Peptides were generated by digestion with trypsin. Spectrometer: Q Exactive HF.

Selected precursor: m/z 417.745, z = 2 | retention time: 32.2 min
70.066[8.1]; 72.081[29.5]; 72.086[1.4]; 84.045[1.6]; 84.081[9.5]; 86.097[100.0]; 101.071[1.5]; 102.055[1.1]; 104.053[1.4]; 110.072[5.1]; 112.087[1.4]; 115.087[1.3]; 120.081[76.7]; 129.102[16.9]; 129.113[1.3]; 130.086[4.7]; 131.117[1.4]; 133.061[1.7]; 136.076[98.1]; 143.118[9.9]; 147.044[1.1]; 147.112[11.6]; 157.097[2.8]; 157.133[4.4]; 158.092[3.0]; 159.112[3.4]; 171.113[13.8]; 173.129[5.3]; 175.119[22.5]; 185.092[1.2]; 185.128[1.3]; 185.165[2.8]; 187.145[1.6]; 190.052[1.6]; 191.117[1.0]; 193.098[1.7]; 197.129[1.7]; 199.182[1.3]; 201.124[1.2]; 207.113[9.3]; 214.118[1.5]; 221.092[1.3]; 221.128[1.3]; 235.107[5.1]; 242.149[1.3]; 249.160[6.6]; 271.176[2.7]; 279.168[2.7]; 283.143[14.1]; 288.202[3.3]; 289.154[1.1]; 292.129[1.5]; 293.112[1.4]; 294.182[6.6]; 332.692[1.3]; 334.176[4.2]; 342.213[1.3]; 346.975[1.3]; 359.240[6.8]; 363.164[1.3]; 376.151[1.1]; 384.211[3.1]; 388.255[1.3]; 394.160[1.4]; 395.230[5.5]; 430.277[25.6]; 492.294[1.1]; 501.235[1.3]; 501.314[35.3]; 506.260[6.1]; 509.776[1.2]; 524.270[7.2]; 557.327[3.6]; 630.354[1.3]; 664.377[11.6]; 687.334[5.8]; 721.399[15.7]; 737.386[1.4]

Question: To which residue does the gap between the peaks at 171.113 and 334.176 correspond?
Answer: The interval measures 163.063 and matches tyrosine (Y), residue mass 163.063.

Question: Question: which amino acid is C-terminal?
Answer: Arginine (R)

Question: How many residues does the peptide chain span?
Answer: Peptide length = 8 residues.

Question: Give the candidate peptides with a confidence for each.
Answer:
1. LGYAAALR (almost certain, 99%)

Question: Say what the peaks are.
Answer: 86.097 Imm-L/I | 112.087 Imm-R-NH3 | 129.113 Imm-R | 136.076 Imm-Y | 143.118 a2 | 157.133 internal AL-CO | 158.092 y1-NH3 | 171.113 b2 | 175.119 y1 | 185.128 internal AL | 193.098 internal GY-CO | 207.113 internal YA-CO | 214.118 internal AAA | 221.092 internal GY | 235.107 internal YA | 271.176 y2-NH3 | 288.202 y2 | 292.129 internal GYA | 332.692 y6++ | 334.176 b3 | 342.213 y3-NH3 | 359.240 y3 | 363.164 internal GYAA | 430.277 y4 | 501.314 y5 | 664.377 y6 | 721.399 y7

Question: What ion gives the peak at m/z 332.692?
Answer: For m/z 332.692, the assignment is y6++: the last 6 residues (YAAALR), charge 2+.

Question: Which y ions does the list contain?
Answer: y1, y2, y3, y4, y5, y6 and y7.